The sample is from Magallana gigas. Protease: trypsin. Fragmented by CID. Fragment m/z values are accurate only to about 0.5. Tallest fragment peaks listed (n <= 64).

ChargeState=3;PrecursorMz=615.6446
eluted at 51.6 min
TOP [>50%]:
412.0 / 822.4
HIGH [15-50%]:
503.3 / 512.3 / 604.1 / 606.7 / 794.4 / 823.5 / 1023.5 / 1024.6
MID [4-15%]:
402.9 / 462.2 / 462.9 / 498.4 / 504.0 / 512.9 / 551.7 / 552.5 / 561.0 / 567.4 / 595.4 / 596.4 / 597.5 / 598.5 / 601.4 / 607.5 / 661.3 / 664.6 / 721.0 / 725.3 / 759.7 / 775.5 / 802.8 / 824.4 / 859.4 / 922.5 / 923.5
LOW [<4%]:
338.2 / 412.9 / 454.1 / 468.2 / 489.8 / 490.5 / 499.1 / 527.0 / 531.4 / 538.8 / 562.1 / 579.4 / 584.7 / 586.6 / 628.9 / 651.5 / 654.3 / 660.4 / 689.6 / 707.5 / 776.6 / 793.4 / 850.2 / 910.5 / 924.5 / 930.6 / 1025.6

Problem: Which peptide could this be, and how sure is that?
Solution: AGLYRVDFTPEGAGTYK
Confidence: 99%
Alternatives: none close

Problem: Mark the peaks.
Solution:
y(8) 2+ 412.0
y(9) 2+ 462.2
y(4) 468.2
b(9)-H2O 2+ 503.3
b(9) 2+ 512.3
y(6) 596.4
b(6) 660.4
y(13) 2+ 721.0
y(7) 725.3
b(7) 775.5
b(7) M+1 776.6
y(14) 2+ 802.8
y(8) 822.4
y(8) M+1 823.5
b(8) 922.5
y(9) 923.5
y(9) M+1 924.5
b(9) 1023.5
b(9) M+1 1024.6

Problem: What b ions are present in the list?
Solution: b6, b7, b8 and b9.